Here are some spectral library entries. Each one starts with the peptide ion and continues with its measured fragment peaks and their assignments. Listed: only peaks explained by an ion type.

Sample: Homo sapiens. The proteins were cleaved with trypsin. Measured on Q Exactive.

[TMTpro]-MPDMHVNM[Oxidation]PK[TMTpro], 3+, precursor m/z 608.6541
269.106(13) [int(MH)] 305.212(12) [whole tag] 436.254(28) [b1] 451.320(31) [y1] 458.719(12) [b5++] 548.373(100) [y2] 631.411(13) [y3-CH4SO] 648.334(70) [b3]
695.406(6) [y3] 745.451(31) [y4-CH4SO] 751.382(11) [a4] 779.375(92) [b4] 809.450(31) [y4] 844.520(9) [y5-CH4SO] 908.521(10) [y5] 916.433(8) [b5]
Confidence: 99%

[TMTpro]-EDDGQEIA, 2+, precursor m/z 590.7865
258.108(4) [int(QE)] 305.215(3) [whole tag] 434.256(13) [b1] 531.274(3) [b2-H2O] 549.283(11) [b2] 646.301(2) [b3-H2O] 664.309(31) [b3] 721.331(25) [b4]
821.393(2) [a5] 849.389(40) [b5] 950.435(8) [a6] 978.431(100) [b6]
Confidence: 99%